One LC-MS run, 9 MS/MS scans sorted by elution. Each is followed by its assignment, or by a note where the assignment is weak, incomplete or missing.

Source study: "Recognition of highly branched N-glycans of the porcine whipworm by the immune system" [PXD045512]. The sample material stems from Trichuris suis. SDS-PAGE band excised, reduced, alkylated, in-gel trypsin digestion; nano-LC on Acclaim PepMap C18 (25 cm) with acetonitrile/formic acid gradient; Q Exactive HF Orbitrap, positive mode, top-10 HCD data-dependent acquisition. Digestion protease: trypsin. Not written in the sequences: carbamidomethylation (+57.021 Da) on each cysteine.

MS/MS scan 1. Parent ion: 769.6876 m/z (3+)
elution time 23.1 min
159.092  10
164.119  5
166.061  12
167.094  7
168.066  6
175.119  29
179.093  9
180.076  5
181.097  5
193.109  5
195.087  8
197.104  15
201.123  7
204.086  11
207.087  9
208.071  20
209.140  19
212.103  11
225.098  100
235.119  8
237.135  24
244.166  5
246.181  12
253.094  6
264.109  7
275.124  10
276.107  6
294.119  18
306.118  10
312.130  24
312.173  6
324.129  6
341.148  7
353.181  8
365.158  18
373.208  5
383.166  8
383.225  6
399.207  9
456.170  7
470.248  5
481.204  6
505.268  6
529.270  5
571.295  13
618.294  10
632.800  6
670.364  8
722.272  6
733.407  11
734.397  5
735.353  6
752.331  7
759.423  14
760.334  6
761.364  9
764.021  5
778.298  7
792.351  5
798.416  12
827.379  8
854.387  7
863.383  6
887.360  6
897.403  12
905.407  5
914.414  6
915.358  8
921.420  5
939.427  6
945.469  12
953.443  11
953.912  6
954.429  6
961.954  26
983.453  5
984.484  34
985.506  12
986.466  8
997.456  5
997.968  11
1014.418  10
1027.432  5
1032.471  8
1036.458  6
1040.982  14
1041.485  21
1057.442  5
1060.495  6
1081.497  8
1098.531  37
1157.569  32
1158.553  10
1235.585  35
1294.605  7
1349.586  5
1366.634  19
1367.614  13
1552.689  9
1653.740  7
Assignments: 159.092 (immonium W), 175.119 (y1), 197.104 (a2), 201.123 (int VT), 207.087 (b2-H2O), 225.098 (b2), 294.119 (b3-H2O), 312.130 (b3), 312.173 (y2), 365.158 (b4-H2O), 383.166 (b4), 399.207 (y3), 470.248 (y4), 571.295 (y5), 618.294 (y11 2+), 670.364 (y6), 735.353 (b8-H2O), 798.416 (y7), 827.379 (y14 2+), 854.387 (y15-NH3 2+), 921.420 (b9-H2O), 939.427 (b9), 953.443 (y17-NH3 2+), 953.912 (b18 2+), 961.954 (y17 2+), 984.484 (y9), 997.456 (b19 2+), 1032.471 (y19-NH3 2+), 1040.982 (y19 2+), 1041.485 (y19 2+ M+1), 1057.442 (b20-NH3 2+), 1081.497 (y10-NH3), 1098.531 (y10), 1235.585 (y11), 1349.586 (y12-NH3), 1366.634 (y12), 1552.689 (y13), 1653.740 (y14)
Best hit: SHSAPTATWMHNGEQVTASHR with an M+2 precursor, 99%
Backbone bonds with an ion: 16 of 20
Neutral mass: 2306.041 Da (M+2 peak)

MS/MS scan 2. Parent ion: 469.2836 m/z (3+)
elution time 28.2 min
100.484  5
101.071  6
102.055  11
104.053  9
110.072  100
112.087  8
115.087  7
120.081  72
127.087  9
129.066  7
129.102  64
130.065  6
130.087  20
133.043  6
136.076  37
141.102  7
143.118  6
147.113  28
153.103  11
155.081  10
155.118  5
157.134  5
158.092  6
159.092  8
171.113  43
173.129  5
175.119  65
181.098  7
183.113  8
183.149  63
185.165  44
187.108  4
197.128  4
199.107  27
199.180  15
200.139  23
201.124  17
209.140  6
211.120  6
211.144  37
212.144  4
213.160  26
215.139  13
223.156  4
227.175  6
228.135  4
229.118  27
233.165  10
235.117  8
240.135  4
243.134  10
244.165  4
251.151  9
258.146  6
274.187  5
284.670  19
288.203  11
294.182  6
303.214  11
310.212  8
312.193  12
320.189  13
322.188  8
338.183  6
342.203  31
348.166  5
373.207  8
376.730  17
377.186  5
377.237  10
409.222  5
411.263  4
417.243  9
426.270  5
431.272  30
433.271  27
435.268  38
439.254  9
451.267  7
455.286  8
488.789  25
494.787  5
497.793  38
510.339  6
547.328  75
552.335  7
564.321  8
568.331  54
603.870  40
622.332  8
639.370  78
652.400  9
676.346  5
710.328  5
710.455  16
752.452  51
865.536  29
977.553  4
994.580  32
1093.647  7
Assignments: 101.071 (immonium Q), 102.055 (immonium E), 110.072 (immonium H), 112.087 (immonium R-NH3), 158.092 (y1-NH3), 171.113 (a2), 175.119 (y1), 181.098 (b2-H2O), 183.149 (int PL-CO), 185.165 (int LV-CO), 199.107 (b2), 199.180 (int LL-CO), 201.124 (int VE-CO), 211.144 (int PL), 213.160 (int LV), 215.139 (int EL-CO), 227.175 (int LL), 229.118 (int VE), 243.134 (int EL), 284.670 (y4 2+), 294.182 (b3-H2O), 303.214 (y2), 310.212 (int PLV), 312.193 (b3), 320.189 (y5 2+), 322.188 (int LAH), 342.203 (int LVE), 376.730 (y6 2+), 411.263 (b4), 431.272 (y3), 433.271 (y7 2+), 435.268 (y11 3+), 439.254 (int PLVE), 455.286 (int LVEL), 488.789 (y8-H2O 2+), 497.793 (y8 2+), 547.328 (y9 2+), 568.331 (y4), 603.870 (y10 2+), 639.370 (y5), 652.400 (y11 2+), 752.452 (y6), 865.536 (y7), 977.553 (y8-NH3), 994.580 (y8), 1093.647 (y9)
Best hit: TPLVELLAHQKR with an M+1 precursor, 99%
Backbone bonds with an ion: 11 of 11
Neutral mass: 1404.829 Da (M+1 peak)

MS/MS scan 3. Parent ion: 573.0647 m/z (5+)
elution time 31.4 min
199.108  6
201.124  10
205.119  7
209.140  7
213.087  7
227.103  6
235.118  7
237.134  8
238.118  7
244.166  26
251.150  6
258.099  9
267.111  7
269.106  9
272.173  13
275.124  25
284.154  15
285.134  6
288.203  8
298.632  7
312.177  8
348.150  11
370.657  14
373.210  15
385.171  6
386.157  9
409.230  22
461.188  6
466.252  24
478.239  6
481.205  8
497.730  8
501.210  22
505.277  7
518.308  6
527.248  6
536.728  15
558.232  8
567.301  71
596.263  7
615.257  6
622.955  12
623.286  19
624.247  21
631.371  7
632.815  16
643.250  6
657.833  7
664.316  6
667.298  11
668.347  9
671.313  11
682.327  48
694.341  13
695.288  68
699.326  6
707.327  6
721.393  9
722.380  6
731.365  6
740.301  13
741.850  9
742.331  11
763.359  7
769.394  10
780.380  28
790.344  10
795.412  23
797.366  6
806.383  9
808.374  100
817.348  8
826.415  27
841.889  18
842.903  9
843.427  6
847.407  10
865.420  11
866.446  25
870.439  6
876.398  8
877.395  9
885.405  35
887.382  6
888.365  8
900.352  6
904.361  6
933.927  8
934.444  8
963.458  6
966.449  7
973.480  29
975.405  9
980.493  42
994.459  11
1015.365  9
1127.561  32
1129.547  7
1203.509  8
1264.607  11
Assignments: 205.119 (y3 2+), 235.118 (int PH), 267.111 (int HE), 269.106 (int MH), 275.124 (b2), 284.154 (y5 2+), 285.134 (int HF), 312.177 (y2), 348.150 (b6 2+), 385.171 (int PSAE), 386.157 (b3-H2O), 409.230 (y3), 461.188 (b4), 466.252 (y4), 497.730 (b8 2+), 567.301 (y5), 622.955 (y17 3+), 623.286 (y17 3+ M+1), 624.247 (b5), 632.815 (y11 2+), 664.316 (y6-H2O), 667.298 (a6), 682.327 (y6), 695.288 (b6), 741.850 (y13 2+), 780.380 (a7), 795.412 (y7), 797.366 (y14-H2O 2+), 808.374 (b7), 841.889 (y15 2+), 866.446 (y8), 876.398 (y16-H2O 2+), 885.405 (y16 2+), 933.927 (y17 2+), 963.458 (y9-NH3), 980.493 (y9), 994.459 (b8), 1127.561 (y10), 1264.607 (y11)
Best hit: HHEGYALWPSAESMHFNALDTGPHR with an M+1 precursor, 99%
Backbone bonds with an ion: 19 of 24
Neutral mass: 2860.287 Da (M+1 peak)

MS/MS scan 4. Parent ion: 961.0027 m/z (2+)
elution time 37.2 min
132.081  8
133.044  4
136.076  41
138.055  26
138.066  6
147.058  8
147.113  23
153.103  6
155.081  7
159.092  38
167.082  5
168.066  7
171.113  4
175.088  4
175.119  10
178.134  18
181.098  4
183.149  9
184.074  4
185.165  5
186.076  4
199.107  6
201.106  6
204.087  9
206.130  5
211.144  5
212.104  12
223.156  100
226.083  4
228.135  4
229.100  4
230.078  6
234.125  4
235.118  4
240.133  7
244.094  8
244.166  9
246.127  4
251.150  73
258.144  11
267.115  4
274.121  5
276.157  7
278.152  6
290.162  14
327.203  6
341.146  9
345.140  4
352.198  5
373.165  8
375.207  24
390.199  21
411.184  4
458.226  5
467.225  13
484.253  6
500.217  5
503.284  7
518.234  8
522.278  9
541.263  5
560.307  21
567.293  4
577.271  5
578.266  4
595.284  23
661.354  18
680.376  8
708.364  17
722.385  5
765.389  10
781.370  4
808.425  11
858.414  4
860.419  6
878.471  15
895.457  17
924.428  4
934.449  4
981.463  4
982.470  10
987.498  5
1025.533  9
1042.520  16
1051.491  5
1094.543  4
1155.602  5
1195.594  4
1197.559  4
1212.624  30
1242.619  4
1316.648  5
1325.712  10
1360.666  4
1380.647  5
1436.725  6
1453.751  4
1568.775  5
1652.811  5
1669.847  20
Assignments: 147.113 (y1), 171.113 (int IG), 223.156 (a2), 228.135 (int LN), 244.094 (int DQ), 251.150 (b2), 258.144 (y2-H2O), 276.157 (y2), 345.140 (int TDQ), 352.198 (b3), 390.199 (y3), 458.226 (int ITDQ), 467.225 (b4), 503.284 (y4), 560.307 (y5), 567.293 (a5), 577.271 (b5-H2O), 578.266 (b5-NH3), 595.284 (b5), 661.354 (y6), 680.376 (a6), 708.364 (b6), 765.389 (b7), 808.425 (y7), 878.471 (b8), 895.457 (y8), 1025.533 (b9), 1042.520 (y9), 1155.602 (y10), 1195.594 (y11-NH3), 1212.624 (y11), 1242.619 (b11-NH3), 1325.712 (y12), 1436.725 (y13-NH3), 1453.751 (y13), 1568.775 (y14), 1652.811 (y15-NH3), 1669.847 (y15)
Best hit: HITDQIGLFSFTGLNEK with an M+1 precursor, 99%
Backbone bonds with an ion: 15 of 16
Neutral mass: 1919.991 Da (M+1 peak)

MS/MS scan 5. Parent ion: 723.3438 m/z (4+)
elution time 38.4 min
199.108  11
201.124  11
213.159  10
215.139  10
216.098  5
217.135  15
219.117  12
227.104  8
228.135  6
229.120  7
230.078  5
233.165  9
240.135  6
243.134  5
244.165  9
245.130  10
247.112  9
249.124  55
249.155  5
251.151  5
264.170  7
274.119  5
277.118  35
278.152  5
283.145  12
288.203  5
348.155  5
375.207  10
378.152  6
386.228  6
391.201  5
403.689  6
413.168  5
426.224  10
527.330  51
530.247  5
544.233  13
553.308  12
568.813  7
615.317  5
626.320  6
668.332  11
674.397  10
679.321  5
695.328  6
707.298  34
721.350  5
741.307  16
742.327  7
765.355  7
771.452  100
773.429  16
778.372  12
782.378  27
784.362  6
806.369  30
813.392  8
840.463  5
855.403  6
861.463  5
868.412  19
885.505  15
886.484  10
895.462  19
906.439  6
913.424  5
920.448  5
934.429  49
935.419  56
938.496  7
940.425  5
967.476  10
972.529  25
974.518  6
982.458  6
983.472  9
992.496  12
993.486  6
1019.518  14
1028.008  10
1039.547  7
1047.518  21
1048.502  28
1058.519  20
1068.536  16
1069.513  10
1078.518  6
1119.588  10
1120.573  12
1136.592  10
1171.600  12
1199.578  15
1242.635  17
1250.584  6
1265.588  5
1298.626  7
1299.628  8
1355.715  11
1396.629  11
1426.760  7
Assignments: 249.124 (a2), 277.118 (b2), 391.201 (y9 3+), 553.308 (y4), 668.332 (y5), 765.355 (y6-NH3), 782.378 (y6), 861.463 (y15 2+), 895.462 (y7), 983.472 (y17-H2O 2+), 992.496 (y17 2+), 1019.518 (y18-NH3 2+), 1028.008 (y18 2+), 1058.519 (y8), 1069.513 (y19-H2O 2+), 1078.518 (y19 2+), 1171.600 (y9), 1242.635 (y10), 1298.626 (y23-H2O 2+), 1355.715 (y11), 1426.760 (y12)
Best hit: FELDDN[+0.9840]TADFTGHALALYLNDSYKR, 50% / FELDDNTADFTGHALALYLNDSYKR with an M+1 precursor, 35%
Either deamidation, or the instrument picked a heavier isotope.
Neutral mass: 2889.346 Da

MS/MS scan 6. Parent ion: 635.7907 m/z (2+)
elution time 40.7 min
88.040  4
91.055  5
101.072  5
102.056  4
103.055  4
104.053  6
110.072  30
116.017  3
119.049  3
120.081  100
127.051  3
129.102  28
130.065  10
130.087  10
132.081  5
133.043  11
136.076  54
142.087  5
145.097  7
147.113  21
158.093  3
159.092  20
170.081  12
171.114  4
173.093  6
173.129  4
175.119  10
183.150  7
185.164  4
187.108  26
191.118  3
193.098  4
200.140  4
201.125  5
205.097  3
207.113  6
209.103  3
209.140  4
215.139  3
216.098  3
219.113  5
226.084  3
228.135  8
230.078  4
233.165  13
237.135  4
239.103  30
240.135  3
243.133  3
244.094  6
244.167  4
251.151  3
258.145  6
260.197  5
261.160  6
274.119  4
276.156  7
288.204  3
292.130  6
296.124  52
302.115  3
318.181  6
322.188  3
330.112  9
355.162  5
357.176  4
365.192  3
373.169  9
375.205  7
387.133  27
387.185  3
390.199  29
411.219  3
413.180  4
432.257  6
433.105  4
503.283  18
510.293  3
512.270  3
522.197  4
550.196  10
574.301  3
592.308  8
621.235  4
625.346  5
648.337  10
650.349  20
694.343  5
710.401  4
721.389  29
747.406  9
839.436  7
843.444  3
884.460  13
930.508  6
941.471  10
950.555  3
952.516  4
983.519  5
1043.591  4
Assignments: -
Best hit: not identified
Neutral mass: 1269.567 Da

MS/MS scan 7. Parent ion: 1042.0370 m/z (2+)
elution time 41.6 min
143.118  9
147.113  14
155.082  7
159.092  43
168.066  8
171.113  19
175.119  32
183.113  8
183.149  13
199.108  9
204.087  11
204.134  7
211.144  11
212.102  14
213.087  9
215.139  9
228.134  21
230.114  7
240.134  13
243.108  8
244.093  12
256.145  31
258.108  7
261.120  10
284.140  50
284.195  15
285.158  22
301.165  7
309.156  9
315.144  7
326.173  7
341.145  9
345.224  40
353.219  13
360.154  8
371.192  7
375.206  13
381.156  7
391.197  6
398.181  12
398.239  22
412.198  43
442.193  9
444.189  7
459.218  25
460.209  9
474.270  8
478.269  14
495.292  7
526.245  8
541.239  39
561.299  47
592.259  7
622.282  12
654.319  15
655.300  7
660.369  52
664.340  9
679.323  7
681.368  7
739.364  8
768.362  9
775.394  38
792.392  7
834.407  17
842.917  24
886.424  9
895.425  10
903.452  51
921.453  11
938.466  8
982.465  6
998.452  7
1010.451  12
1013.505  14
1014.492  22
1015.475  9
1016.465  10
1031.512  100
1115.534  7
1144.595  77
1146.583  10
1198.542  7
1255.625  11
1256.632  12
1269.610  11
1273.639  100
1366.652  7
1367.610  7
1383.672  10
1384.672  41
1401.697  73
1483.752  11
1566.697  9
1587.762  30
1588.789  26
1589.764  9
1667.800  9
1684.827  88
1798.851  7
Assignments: 143.118 (a2), 159.092 (immonium W), 171.113 (b2), 175.119 (y1), 212.102 (int NP), 228.134 (int IN), 230.114 (int QE-CO), 244.093 (int QD), 256.145 (int PW-CO), 258.108 (int QE), 284.140 (int PW), 284.195 (b3), 285.158 (int GIN), 315.144 (int WQ), 345.224 (y3), 371.192 (int QEI), 398.181 (int NPW), 398.239 (b4), 412.198 (int PWQ), 444.189 (int WQE), 474.270 (y4), 478.269 (b5-NH3), 495.292 (b5), 526.245 (int NPWQ), 541.239 (int PWQE), 561.299 (y5), 660.369 (y6), 664.340 (b6-NH3), 681.368 (b6), 775.394 (y7), 834.407 (y14-NH3 2+), 842.917 (y14 2+), 886.424 (y8-NH3), 903.452 (y8), 921.453 (b8-NH3), 938.466 (b8), 1013.505 (y9-H2O), 1014.492 (y9-NH3), 1031.512 (y9), 1144.595 (y10), 1255.625 (y11-H2O), 1256.632 (y11-H2O M+1), 1273.639 (y11), 1384.672 (y12-NH3), 1401.697 (y12), 1587.762 (y13), 1667.800 (y14-NH3), 1684.827 (y14)
Best hit: LGINPWQEIQQDVSEGIR with an M+1 precursor, 99%
Backbone bonds with an ion: 15 of 17
Neutral mass: 2082.059 Da (M+1 peak)

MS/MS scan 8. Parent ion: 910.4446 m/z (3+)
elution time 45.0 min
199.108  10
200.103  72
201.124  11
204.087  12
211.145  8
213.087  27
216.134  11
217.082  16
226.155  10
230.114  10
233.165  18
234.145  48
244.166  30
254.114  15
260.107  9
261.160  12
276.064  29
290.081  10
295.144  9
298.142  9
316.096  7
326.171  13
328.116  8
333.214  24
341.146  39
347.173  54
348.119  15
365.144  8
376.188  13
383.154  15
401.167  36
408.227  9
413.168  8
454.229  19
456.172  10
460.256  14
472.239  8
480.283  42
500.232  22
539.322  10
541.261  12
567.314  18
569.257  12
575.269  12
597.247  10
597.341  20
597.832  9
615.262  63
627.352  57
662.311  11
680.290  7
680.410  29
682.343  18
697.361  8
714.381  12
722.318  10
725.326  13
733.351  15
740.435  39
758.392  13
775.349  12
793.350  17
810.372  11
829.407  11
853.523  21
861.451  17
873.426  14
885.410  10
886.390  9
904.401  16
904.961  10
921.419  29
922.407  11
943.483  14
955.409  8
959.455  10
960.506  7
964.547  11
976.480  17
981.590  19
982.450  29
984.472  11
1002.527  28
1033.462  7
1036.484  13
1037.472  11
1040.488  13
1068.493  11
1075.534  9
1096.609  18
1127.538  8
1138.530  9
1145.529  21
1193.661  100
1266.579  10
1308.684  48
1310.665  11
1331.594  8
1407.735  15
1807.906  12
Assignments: 200.103 (b2), 216.134 (y2-H2O), 234.145 (y2), 328.116 (int DPD), 333.214 (y3), 341.146 (int PDQ), 347.173 (b3), 376.188 (int FID), 401.167 (int PSSE), 408.227 (int LFF), 454.229 (int PDQL), 456.172 (int DPDQ), 460.256 (b4), 480.283 (y4), 567.314 (int PDQLL), 597.341 (y10 2+), 615.262 (int PSSEVD), 627.352 (y5), 662.311 (b6), 714.381 (int PDQLLF), 740.435 (y6), 775.349 (b7-H2O), 793.350 (b7), 853.523 (y7), 904.401 (b8-NH3), 921.419 (b8), 964.547 (y8-NH3), 981.590 (y8), 1096.609 (y9), 1193.661 (y10), 1308.684 (y11), 1807.906 (y16)
Best hit: AQFIDSMQPSSEVDPDQLLFFVSK with an M+1 precursor, 98%
Backbone bonds with an ion: 16 of 23
Neutral mass: 2728.312 Da (M+1 peak)

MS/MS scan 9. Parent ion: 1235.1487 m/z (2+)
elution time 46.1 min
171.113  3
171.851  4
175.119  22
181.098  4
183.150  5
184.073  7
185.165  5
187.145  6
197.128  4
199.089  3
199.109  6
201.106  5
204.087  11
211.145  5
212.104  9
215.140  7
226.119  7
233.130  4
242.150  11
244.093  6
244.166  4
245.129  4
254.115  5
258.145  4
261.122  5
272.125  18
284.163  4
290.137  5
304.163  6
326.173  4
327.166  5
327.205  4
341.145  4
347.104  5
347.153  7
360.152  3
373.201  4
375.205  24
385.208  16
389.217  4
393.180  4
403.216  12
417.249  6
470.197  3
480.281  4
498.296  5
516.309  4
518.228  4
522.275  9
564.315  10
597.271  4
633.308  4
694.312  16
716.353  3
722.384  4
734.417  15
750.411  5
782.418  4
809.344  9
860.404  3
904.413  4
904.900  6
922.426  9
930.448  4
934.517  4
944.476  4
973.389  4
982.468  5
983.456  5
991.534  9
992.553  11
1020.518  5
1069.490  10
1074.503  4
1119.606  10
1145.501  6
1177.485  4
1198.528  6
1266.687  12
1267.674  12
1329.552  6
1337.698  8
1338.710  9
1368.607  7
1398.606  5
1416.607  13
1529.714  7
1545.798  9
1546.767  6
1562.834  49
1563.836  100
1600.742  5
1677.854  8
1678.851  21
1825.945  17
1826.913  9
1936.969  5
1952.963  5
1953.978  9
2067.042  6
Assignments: 175.119 (y1), 258.145 (int GSI), 272.125 (b3-H2O), 290.137 (b3), 304.163 (y2), 341.145 (int DPQ), 385.208 (b4-H2O), 389.217 (int LQF), 403.216 (b4), 417.249 (y3), 498.296 (b5-H2O), 516.309 (b5), 564.315 (y4), 734.417 (y6), 782.418 (y14 2+), 1267.674 (y11), 1338.710 (y12), 1545.798 (y14-H2O), 1546.767 (y14-NH3), 1563.836 (y14), 1678.851 (y15), 1825.945 (y16), 1936.969 (y17-NH3), 1953.978 (y17), 2067.042 (y18)
Best hit: TSTILQFDPQAFQ[+0.9840]GSIGLFLER, 65% / TSTILQFDPQAFQGSIGLFLER with an M+1 precursor, 15% / TSTILQFDPQ[+0.9840]AFQGSIGLFLER, 5%
Either deamidation, or the instrument picked a heavier isotope.
Neutral mass: 2468.283 Da